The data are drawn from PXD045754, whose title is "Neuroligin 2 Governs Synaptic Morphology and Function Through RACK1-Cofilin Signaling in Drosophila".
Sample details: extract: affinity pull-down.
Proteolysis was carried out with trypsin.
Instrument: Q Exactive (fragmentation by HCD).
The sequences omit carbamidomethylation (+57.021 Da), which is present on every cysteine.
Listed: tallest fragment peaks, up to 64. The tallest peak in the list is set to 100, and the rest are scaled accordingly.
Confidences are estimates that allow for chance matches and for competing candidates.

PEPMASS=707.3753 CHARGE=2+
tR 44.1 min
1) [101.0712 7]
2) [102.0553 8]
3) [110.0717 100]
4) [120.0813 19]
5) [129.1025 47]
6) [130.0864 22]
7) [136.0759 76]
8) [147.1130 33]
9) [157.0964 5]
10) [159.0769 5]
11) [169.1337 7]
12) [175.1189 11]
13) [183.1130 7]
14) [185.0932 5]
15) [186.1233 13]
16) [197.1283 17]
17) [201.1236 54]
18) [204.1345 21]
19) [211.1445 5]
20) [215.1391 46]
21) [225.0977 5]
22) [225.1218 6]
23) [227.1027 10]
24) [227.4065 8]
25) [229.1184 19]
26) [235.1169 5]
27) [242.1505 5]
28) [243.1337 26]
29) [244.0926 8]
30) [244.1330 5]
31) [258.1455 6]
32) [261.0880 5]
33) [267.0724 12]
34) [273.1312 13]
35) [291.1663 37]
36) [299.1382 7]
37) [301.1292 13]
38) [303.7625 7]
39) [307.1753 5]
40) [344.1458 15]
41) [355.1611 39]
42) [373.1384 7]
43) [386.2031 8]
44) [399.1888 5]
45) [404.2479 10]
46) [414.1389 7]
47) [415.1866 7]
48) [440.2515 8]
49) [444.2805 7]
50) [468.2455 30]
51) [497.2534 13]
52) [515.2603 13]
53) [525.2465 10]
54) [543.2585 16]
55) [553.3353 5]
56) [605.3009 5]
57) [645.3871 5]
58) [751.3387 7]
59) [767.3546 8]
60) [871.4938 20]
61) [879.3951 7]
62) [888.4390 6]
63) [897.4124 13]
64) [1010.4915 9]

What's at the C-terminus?
Lysine (K).

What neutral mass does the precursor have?
1412.736 Da. Working: subtract the proton mass 1.00728 from the m/z, then multiply by 2.

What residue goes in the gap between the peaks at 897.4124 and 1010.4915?
Observed 113.0791, residue mass 113.0841, matched to leucine or isoleucine (L/I).

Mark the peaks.
101.0712 -> imm(Q), 102.0553 -> a1, 110.0717 -> imm(H), 129.1025 -> y1-H2O, 130.0864 -> y1-NH3, 136.0759 -> imm(Y), 147.1130 -> y1, 183.1130 -> internal IS-H2O, 186.1233 -> y2-H2O, 201.1236 -> internal IS, 204.1345 -> y2, 215.1391 -> a2, 225.1218 -> b2-H2O, 227.1027 -> internal PE, 235.1169 -> internal HP, 242.1505 -> internal QL, 243.1337 -> b2, 258.1455 -> internal ISG, 291.1663 -> y3, 301.1292 -> internal YH, 355.1611 -> internal PEQ, 404.2479 -> y4, 468.2455 -> internal PEQL, 515.2603 -> a4, 525.2465 -> b4-H2O, 543.2585 -> b4, 645.3871 -> y6, 751.3387 -> b6-H2O, 871.4938 -> y8, 879.3951 -> b7-H2O, 897.4124 -> b7, 1010.4915 -> b8

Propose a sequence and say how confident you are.
ELYHPEQLISGK
Estimated confidence: 99%

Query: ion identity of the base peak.
Assignment for m/z 110.0717: imm(H), i.e. the immonium ion of histidine.

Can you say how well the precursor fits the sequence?
The calculated m/z comes out at 707.3723, for an error of +4.3 ppm.

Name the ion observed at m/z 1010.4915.
The peak at m/z 1010.4915 comes from b8, that is, the first 8 residues (ELYHPEQL), charge 1+.